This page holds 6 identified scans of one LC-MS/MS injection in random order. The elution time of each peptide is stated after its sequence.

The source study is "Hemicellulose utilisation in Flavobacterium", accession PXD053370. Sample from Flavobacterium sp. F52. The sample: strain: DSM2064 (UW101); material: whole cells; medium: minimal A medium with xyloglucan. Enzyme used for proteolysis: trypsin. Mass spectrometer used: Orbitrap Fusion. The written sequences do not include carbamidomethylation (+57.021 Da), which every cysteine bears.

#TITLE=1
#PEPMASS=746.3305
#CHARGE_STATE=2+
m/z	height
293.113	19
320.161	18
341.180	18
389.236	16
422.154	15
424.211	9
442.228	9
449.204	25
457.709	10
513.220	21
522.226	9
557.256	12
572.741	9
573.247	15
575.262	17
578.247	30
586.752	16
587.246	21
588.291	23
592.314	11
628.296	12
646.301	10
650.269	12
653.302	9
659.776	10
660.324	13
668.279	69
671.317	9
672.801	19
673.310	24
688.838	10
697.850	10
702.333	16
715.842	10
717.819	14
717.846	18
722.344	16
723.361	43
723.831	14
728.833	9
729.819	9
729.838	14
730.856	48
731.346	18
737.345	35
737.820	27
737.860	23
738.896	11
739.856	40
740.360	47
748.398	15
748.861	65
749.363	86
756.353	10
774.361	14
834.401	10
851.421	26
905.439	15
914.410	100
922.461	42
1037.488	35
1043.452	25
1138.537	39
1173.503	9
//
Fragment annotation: {"y4": 588.291, "y5": 702.333, "y7": 914.410, "y7^2": 457.709, "y8": 1043.452, "y8^2": 522.226, "y9^2": 586.752, "y10^2": 668.279, "y11^2": 717.819, "b3": 320.161, "b4": 449.204, "b5": 578.247, "y8-18^2": 513.220, "y10-17^2": 659.776, "b11-18^2": 650.269, "precursor-17^2": 737.820, "internal-YEE": 422.154}
Best candidate: GVYEEPN[Deamidated]NHFER (confidence 95%)
Eluted at 17.7 min

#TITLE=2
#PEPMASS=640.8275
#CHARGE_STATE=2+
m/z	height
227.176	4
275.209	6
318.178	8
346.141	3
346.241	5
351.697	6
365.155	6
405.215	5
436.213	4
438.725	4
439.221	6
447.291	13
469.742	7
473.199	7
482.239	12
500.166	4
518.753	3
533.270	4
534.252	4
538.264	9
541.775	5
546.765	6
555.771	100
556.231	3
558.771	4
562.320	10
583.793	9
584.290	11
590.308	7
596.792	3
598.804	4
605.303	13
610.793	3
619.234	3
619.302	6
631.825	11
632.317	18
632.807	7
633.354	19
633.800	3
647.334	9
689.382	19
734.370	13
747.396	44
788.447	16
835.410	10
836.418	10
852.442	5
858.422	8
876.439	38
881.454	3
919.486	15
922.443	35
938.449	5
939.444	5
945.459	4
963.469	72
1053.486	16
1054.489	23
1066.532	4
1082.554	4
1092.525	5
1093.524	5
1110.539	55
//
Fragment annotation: {"y2": 275.209, "y3": 346.241, "y4": 447.291, "y5": 562.320, "y6": 633.354, "y7": 747.396, "y8": 876.439, "y8^2": 438.725, "y9": 963.469, "y9^2": 482.239, "y10": 1110.539, "y10^2": 555.771, "y11^2": 605.303, "b3": 318.178, "b4": 405.215, "b5": 534.252, "y8-18": 858.422, "y9-18": 945.459, "y10-18": 1092.525, "y10-17": 1093.524, "y10-18^2": 546.765, "y11-17^2": 596.792, "b11-18^2": 558.771, "precursor-18^2": 631.825, "precursor-17^2": 632.317}
Best candidate: AVFSENADTAKK (confidence 99%)
Eluted at 18.8 min

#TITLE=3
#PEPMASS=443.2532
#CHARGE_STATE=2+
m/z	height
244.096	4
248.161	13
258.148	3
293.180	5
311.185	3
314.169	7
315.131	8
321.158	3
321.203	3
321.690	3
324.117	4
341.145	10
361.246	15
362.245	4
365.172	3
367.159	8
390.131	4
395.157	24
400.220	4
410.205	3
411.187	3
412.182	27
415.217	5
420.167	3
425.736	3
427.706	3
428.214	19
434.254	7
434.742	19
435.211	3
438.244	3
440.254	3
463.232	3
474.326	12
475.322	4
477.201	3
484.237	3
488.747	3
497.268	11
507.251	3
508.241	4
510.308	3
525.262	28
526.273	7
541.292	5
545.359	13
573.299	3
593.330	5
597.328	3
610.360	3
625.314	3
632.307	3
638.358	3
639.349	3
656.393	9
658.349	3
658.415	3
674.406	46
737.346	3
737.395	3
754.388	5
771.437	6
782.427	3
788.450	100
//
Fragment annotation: {"y2": 248.161, "y3": 361.246, "y4": 474.326, "y5": 545.359, "y6": 674.406, "y7": 788.450, "b3": 341.145, "b4": 412.182, "b5": 525.262, "b6": 638.358, "y6-18": 656.393, "y7-17": 771.437, "b3-17": 324.117, "b4-17": 395.157, "b5-18": 507.251, "b5-17": 508.241, "a5": 497.268, "precursor-18^2": 434.254, "precursor-17^2": 434.742, "internal-EAL": 314.169, "internal-NEA": 315.131, "internal-NEAL": 428.214}
Best candidate: PNEALITK (confidence 99%)
Eluted at 22.8 min

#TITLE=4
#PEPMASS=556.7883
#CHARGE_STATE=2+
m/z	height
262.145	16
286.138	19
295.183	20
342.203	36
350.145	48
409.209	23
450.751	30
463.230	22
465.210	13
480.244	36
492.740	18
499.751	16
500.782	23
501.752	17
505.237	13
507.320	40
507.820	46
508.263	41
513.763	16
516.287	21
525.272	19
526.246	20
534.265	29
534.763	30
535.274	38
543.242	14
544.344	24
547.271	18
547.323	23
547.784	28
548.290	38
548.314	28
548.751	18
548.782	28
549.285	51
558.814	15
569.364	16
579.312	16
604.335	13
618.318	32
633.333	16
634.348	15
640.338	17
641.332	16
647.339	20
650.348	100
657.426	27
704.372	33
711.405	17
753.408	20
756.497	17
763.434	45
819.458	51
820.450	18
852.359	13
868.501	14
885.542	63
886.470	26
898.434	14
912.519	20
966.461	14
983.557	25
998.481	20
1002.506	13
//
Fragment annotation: {"y3": 409.209, "y4": 480.244, "y5": 579.312, "y6": 650.348, "y7": 763.434, "y8^2": 450.751, "y9^2": 508.263, "b3": 350.145, "b4": 463.230, "b5": 534.265, "b6": 633.333, "b7": 704.372, "b9": 966.461, "y9-17^2": 499.751, "precursor-18^2": 547.784, "precursor-18^2 isotope": 548.290}
Best candidate: PDHLAVAFDK (confidence 99%)
Eluted at 19.8 min

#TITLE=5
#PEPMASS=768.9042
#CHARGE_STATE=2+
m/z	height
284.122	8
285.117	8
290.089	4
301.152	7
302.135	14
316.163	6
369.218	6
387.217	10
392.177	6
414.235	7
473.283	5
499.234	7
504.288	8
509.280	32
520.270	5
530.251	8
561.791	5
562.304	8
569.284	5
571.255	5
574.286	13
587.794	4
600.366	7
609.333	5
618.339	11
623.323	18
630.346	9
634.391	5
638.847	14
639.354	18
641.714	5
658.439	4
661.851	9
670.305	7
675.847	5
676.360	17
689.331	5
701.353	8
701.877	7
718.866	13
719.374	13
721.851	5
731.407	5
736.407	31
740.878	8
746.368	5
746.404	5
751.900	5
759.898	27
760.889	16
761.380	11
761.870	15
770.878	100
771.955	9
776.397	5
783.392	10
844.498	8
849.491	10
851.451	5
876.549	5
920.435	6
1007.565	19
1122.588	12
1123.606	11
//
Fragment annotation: {"y4": 509.280, "y5": 623.323, "y6": 736.407, "y7": 849.491, "y9": 1007.565, "y9^2": 504.288, "y10": 1122.588, "y10^2": 561.791, "y11^2": 618.339, "y12^2": 675.847, "y13^2": 719.374, "b3": 302.135, "b5": 530.251, "y11-18^2": 609.333, "b3-18": 284.122, "b7-18": 670.305, "b8-18": 783.392, "precursor-18^2": 759.898}
Best candidate: VSDLDGTLLNPQHK (confidence 99%)
Eluted at 32.7 min

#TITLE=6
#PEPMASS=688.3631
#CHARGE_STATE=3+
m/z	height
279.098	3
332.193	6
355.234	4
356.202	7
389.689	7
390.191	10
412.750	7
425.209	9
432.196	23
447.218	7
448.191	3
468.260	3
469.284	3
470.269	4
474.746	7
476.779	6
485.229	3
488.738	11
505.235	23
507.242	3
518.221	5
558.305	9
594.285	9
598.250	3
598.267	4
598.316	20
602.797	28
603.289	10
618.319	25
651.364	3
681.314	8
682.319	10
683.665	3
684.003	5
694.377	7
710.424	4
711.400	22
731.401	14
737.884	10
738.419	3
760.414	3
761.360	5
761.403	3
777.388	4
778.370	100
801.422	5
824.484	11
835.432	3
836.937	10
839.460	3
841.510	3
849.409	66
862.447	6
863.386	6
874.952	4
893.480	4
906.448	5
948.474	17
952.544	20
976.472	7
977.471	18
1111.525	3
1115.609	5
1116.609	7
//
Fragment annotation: {"y3": 332.193, "y4": 447.218, "y5": 594.285, "y6": 681.314, "y7": 778.370, "y7^2": 389.689, "y8": 849.409, "y8^2": 425.209, "y9": 948.474, "y9^2": 474.746, "y10": 1111.525, "b5": 598.316, "b6": 711.400, "b7": 824.484, "b8": 952.544, "b9": 1115.609, "b6-17": 694.377, "internal-QLL": 355.234, "internal-PSFN[Deamidated]A": 518.221}
Best candidate: IEINQLLQYVAPSFN[Deamidated]ANK (confidence 90%); alternatively IEINQLLQYVAPSFNAN[Deamidated]K (confidence 10%)
These differ only in where the modification sits.
Eluted at 44.9 min